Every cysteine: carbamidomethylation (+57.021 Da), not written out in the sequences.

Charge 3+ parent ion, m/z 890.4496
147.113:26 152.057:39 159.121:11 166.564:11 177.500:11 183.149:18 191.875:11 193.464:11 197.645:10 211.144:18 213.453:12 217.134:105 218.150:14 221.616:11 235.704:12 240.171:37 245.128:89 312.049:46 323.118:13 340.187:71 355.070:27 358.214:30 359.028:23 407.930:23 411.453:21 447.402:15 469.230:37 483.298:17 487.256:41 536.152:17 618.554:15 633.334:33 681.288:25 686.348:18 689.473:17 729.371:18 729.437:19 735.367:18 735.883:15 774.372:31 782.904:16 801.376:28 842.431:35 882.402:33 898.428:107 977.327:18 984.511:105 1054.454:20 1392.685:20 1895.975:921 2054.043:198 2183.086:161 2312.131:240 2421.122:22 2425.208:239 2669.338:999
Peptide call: FPLEESAPPGPRPLPWPPGNDEAAK
Estimated confidence: 90%
Formula: C123H181N31O36
Mass error: -0.6 ppm
Intensity explained: 81%
Bonds covered: 9 of 24
Protein match: Protein PRRC2A (Prrc2a, Q7TSC1)
Position in protein: 854-878
Measured neutral mass: 2668.327 Da
Stretches of unproven order: F1-P2, S6-A7, P8-W16, P18-A23
Marked peaks:
147.113 26 y1+
152.057 39 ?
159.121 11 ?
166.564 11 ?
177.500 11 ?
183.149 18 int PL-CO
191.875 11 ?
193.464 11 ?
197.645 10 ?
211.144 18 int PL
213.453 12 ?
217.134 105 a2+
218.150 14 y2+
221.616 11 ?
235.704 12 ?
240.171 37 ?
245.128 89 b2+
312.049 46 ?
323.118 13 ?
340.187 71 int PLE
355.070 27 ?
358.214 30 b3+
359.028 23 ?
407.930 23 ?
411.453 21 ?
447.402 15 ?
469.230 37 int PLEE
483.298 17 ?
487.256 41 b4+
536.152 17 ?
618.554 15 ?
633.334 33 ?
681.288 25 ?
686.348 18 ?
689.473 17 ?
729.371 18 ?
729.437 19 ?
735.367 18 ?
735.883 15 ?
774.372 31 b7+
782.904 16 ?
801.376 28 y8+
842.431 35 y16-H2O++
882.402 33 ?
898.428 107 y9+
977.327 18 ?
984.511 105 ?
1054.454 20 ?
1392.685 20 ?
1895.975 921 y18+
2054.043 198 y20+
2183.086 161 y21+
2312.131 240 y22+
2421.122 22 ?
2425.208 239 y23+
2669.338 999 prec+

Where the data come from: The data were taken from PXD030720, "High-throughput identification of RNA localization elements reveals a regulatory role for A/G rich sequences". Source organism: Mus musculus. Sample details: material: RNA pull-down eluate from differentiated neuronal cell lysate; extract: desthiobiotinylated RNA affinity purification. For digestion, trypsin was used. Acquired on Q Exactive HF. These are deconvoluted peaks, so an ion of higher charge, the precursor included, can appear at its 1+ m/z.